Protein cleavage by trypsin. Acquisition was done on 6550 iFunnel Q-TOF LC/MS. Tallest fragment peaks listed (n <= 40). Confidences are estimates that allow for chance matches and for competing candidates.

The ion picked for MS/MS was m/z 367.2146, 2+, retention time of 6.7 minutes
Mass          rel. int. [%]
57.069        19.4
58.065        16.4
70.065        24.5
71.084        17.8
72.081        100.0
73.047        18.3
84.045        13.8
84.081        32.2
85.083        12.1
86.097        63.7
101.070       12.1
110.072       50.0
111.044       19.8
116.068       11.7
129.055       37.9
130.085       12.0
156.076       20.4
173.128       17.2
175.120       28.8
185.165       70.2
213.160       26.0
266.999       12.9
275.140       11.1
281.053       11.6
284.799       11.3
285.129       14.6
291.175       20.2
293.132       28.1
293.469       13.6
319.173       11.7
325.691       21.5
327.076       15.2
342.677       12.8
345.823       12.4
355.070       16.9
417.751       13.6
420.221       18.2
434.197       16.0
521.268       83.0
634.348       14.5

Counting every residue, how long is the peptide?
Peptide length = 7 residues.

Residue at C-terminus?
Arginine (R).

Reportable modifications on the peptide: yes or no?
No.

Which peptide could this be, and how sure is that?
IVTSSAR
Probability: 90%

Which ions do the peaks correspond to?
72.081 (immonium V) | 86.097 (immonium L/I) | 175.120 (y1+) | 185.165 (a2+) | 213.160 (b2+) | 420.221 (y4+) | 521.268 (y5+)

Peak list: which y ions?
y1, y4 and y5.

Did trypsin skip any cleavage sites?
No missed cleavages.

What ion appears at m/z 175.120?
m/z 175.120: y1+, the last residue (R), charge 1+.

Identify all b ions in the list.
b2.